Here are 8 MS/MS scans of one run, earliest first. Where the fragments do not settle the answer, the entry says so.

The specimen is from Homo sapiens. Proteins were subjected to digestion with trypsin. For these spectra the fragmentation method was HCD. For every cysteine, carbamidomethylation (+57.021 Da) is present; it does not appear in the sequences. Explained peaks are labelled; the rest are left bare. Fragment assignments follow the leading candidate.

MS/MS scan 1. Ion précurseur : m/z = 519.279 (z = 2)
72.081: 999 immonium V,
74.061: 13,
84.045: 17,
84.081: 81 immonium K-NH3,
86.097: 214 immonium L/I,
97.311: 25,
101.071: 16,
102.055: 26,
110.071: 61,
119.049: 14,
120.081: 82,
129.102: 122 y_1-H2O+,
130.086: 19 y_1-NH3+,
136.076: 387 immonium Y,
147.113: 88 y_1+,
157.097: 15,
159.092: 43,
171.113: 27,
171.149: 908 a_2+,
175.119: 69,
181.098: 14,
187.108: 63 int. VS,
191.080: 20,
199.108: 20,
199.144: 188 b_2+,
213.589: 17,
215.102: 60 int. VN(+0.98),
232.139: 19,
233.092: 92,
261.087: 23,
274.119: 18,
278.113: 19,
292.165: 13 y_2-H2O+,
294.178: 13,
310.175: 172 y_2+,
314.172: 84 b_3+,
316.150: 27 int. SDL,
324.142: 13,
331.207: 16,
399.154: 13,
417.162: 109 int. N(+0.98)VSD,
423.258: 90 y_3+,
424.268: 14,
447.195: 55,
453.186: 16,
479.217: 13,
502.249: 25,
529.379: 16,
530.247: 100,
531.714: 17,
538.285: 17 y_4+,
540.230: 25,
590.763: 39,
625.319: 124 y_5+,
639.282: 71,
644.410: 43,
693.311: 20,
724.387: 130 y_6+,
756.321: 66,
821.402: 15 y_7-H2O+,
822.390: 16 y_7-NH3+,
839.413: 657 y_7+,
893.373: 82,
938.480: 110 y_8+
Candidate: VVN(+0.98)VSDLYK
Match probability: 0.99
Matched intensity: 78%
Bond coverage: 8 of 8
Residues whose order the peaks leave open: none

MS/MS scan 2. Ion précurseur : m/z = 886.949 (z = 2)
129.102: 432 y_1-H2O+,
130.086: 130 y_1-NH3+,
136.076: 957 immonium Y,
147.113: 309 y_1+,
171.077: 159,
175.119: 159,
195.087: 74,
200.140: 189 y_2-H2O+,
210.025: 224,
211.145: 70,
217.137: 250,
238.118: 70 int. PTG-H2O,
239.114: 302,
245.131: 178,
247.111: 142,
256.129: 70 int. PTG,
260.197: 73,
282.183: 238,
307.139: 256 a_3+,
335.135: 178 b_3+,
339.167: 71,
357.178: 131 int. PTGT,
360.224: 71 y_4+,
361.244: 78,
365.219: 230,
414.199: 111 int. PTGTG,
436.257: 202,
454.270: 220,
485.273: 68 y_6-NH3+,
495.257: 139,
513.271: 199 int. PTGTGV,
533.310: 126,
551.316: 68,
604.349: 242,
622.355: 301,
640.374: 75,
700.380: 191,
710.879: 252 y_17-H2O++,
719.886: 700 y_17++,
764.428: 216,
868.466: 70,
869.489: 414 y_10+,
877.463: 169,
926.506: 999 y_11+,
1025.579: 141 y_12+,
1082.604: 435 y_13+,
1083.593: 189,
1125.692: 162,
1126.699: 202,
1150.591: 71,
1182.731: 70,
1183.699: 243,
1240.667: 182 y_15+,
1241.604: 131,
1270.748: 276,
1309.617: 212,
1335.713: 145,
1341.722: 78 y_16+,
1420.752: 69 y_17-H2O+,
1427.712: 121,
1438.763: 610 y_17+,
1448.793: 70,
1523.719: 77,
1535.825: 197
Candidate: (+43.01)-AGYPTGTGVGPQAAAAAAAK
Match probability: 0.90
Matched intensity: 52%
Bond coverage: 9 of 19
Residues whose order the peaks leave open: A1-Y3, G6-T7, P11-A16

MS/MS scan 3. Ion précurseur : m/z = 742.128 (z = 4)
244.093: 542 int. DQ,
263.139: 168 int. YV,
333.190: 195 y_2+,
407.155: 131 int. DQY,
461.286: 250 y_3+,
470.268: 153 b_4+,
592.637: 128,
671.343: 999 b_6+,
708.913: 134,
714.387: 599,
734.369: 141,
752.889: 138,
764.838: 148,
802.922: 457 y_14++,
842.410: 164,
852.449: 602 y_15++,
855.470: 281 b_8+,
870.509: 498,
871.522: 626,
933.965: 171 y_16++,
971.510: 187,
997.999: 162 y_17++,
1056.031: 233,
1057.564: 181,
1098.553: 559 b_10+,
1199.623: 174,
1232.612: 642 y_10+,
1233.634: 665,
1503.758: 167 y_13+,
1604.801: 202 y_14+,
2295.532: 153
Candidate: RAEISNAIDQYVTGTIGEDEDLIKWK isolated at M+1
Match probability: 0.90
Matched intensity: 58%
Bond coverage: 11 of 25
Residues whose order the peaks leave open: R1-I4, S5-N6, A7-I8, G14-I16, G17-I23, W25-K26

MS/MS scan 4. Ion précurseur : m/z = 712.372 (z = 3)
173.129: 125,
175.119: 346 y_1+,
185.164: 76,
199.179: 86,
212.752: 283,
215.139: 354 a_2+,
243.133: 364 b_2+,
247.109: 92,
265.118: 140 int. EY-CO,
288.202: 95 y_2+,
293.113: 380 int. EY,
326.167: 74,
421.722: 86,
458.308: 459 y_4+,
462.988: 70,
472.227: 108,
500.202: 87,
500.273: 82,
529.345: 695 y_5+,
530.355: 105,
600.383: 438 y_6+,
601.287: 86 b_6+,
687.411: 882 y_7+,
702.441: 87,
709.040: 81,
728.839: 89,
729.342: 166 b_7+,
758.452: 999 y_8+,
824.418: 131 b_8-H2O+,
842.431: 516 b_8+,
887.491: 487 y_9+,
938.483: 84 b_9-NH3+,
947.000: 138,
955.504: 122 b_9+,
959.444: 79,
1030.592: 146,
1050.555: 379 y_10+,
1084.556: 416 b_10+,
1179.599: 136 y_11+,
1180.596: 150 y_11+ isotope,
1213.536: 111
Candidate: LEGSDVQLLEYEASAAGLIR isolated at M+1
Match probability: 0.90
Matched intensity: 80%
Bond coverage: 14 of 19
Residues whose order the peaks leave open: L1-E2, G3-V6, G17-L18

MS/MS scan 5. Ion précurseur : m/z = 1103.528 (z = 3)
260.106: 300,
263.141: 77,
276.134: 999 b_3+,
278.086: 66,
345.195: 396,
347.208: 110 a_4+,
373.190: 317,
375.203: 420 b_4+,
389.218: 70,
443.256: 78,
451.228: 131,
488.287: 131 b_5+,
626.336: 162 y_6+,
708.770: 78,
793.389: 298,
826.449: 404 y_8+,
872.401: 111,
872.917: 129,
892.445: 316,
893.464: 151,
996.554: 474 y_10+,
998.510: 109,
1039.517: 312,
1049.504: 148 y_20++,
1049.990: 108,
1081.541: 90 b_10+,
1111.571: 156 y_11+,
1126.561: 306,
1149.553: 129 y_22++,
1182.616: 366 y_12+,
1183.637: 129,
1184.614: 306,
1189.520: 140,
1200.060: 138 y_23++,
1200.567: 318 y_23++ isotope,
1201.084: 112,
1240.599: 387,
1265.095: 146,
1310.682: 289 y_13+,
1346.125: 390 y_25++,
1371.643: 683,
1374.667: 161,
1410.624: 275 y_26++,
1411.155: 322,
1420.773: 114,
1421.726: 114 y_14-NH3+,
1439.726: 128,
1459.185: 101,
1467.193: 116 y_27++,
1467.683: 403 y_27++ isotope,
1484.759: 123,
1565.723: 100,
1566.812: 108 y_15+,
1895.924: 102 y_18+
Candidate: GFAVLEYETAEMAEEAQQQADGLSLGGSHLR isolated at M+1
Match probability: 0.90
Matched intensity: 48%
Bond coverage: 16 of 30
Residues whose order the peaks leave open: G1-A3, Y7-E8, M12-A13, E14-A16, G22-L23, S24-L25, G26-R31

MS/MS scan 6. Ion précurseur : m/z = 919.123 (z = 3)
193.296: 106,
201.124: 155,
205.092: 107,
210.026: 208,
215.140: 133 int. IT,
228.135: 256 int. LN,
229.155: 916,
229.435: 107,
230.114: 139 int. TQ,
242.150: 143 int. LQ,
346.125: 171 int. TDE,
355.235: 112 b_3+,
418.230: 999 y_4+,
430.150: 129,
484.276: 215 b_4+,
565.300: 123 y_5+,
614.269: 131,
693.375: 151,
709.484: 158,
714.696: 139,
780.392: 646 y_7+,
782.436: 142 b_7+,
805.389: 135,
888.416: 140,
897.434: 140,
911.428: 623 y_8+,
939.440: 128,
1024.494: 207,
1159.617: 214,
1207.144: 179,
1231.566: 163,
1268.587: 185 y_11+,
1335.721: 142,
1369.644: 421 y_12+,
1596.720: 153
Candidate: LLQELNATQFNITDEIMSQFPSSK isolated at M+1
Match probability: 0.75
Lower-ranked matches: LLQELNATQ(+0.98)FNITDEIMSQFPSSK 0.05
Deamidation and a 13C precursor both add about 1 Da.

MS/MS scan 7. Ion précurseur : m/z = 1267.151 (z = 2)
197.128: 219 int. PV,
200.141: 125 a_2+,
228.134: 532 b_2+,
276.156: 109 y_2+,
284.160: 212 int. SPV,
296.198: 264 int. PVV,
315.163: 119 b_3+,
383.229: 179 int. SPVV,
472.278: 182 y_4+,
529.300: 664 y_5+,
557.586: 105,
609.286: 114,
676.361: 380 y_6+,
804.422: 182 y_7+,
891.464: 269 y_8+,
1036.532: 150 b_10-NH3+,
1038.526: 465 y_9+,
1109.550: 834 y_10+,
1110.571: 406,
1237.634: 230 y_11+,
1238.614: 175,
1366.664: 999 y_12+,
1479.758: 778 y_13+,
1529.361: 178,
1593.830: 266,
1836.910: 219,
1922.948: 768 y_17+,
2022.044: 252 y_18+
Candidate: NLSPVVSNELLEQAFSQFGPVEK isolated at M+1
Match probability: 0.90
Matched intensity: 84%
Bond coverage: 15 of 22
Residues whose order the peaks leave open: N1-L2, P4-V5, S7-L10, P20-V21, E22-K23

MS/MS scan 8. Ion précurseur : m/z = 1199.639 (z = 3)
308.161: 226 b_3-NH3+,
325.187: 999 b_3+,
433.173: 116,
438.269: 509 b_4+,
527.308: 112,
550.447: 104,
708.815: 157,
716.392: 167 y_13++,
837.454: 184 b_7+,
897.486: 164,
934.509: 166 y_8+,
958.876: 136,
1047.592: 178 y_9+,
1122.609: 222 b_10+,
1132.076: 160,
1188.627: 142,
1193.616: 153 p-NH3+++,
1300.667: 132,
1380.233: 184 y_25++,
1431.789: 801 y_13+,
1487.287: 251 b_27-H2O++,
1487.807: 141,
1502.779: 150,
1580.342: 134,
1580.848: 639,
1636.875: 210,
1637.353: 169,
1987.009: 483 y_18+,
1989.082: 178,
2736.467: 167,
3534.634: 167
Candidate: NPILWNVADVVIKFPEEEAPSTVLSQNLFTPK isolated at M+1
Match probability: 0.70
Lower-ranked matches: NPILWN(+0.98)VADVVIKFPEEEAPSTVLSQNLFTPK 0.20
Deamidation and a 13C precursor both add about 1 Da.